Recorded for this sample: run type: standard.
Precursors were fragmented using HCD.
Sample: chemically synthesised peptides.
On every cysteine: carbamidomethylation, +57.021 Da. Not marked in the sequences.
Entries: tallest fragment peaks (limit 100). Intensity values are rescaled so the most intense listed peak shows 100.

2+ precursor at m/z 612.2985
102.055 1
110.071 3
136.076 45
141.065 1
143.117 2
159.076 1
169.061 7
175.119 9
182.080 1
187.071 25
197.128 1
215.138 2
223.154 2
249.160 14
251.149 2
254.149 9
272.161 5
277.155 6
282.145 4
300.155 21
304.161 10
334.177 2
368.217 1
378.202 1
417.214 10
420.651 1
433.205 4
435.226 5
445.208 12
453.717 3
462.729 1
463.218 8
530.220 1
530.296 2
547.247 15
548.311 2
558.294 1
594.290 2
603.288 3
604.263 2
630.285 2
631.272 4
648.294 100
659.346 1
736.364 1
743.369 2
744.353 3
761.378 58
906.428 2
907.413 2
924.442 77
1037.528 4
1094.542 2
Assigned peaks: 175.119 y1 +R, 304.161 y2 +E, 433.205 y3 +E, 547.247 y4 +N, 648.294 y5 +T, 761.378 y6 +I, 924.442 y7 +Y, 462.729 y7²⁺, 1037.528 y8 +I, 1094.542 y9 +G, 187.071 b2 +EG, 300.155 b3 +I, 463.218 b4 +Y, 530.220 y4-NH3, 630.285 y5-H2O, 631.272 y5-NH3, 743.369 y6-H2O, 744.353 y6-NH3, 906.428 y7-H2O, 907.413 y7-NH3, 453.717 y7-H2O²⁺, 169.061 b2-H2O, 282.145 b3-H2O, 445.208 b4-H2O, 558.294 b5-H2O, 659.346 b6-H2O, 102.055 a1, 159.076 a2, 272.161 a3, 435.226 a4, 603.288 precursor-H2O²⁺, 197.128 int IT-H2O, 215.138 int IT, 249.160 int IY-CO, 277.155 int IY, 334.177 int GIY, 378.202 int YIT, 136.076 imm. Y
Sequence: EGIYITNEER [high]
PTMs: none; Chemical formula: C52H82N14O20; Precursor error: -0.4 ppm; Bonds covered: 9 of 9; Residues whose order the peaks leave open: none